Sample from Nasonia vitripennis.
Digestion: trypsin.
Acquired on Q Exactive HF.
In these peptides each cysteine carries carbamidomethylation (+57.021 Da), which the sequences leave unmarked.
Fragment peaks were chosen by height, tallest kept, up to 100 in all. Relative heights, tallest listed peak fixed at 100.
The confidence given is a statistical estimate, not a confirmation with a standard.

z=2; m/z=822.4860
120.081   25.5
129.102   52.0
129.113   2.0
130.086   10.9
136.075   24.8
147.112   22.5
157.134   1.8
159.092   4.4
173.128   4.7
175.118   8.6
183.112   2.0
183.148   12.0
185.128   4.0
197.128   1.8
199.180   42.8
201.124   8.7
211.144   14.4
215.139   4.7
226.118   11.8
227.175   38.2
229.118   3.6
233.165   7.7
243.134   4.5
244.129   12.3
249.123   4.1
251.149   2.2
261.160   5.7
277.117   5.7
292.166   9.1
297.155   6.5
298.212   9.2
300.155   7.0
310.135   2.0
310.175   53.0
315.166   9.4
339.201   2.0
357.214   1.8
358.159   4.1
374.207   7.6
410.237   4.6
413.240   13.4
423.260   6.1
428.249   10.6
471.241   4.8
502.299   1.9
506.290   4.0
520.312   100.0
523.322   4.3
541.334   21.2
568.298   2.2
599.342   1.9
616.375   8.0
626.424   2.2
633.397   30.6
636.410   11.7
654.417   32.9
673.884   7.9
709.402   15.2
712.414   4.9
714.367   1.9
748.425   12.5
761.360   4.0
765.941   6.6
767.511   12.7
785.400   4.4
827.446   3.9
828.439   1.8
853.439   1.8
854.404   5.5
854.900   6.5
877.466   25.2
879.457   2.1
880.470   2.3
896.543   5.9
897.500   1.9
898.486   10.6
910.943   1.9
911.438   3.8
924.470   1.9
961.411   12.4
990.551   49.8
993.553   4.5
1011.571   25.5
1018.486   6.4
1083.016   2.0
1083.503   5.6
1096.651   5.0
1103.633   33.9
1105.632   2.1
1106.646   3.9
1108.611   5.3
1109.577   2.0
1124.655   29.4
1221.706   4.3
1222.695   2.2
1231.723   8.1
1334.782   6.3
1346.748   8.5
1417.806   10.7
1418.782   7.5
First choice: LLADKLLEDIPIYK (prob. 0.99)
PTMs: none
Chemical formula: C78H130N16O22
Explained intensity: 78%
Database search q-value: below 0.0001
Organism: Nasonia vitripennis
Neutral mass: 1642.957 Da
Interpreted peaks: 147.112 = y1 +K | 310.175 = y2 +Y | 423.260 = y3 +I | 520.312 = y4 +P | 633.397 = y5 +I | 748.425 = y6 +D | 877.466 = y7 +E | 990.551 = y8 +L | 1103.633 = y9 +L | 1231.723 = y10 +K | 1346.748 = y11 +D | 673.884 = y11^2+ | 709.402 = y12^2+ +A | 765.941 = y13^2+ +L | 227.175 = b2 +LL | 298.212 = b3 +A | 413.240 = b4 +D | 541.334 = b5 +K | 654.417 = b6 +L | 896.543 = b8 +LE | 1011.571 = b9 +D | 506.290 = b9^2+ | 1124.655 = b10 +I | 1221.706 = b11 +P | 1334.782 = b12 +I | 129.102 = y1-H2O | 130.086 = y1-NH3 | 292.166 = y2-H2O | 502.299 = y4-H2O | 523.322 = b5-H2O | 636.410 = b6-H2O | 993.553 = b9-H2O | 1106.646 = b10-H2O | 199.180 = a2 | 626.424 = a6 | 157.134 = internal LA-CO | 183.148 = internal IP-CO | 185.128 = internal LA | 201.124 = internal DI-CO | 211.144 = internal IP | 215.139 = internal LE-CO | 229.118 = internal DI | 243.134 = internal LE | 244.129 = internal DK | 300.155 = internal LAD | 315.166 = internal ADK | 357.214 = internal DKL | 358.159 = internal LED | 374.207 = internal PIY | 428.249 = internal LADK | 471.241 = internal LLED | 136.075 = imm Y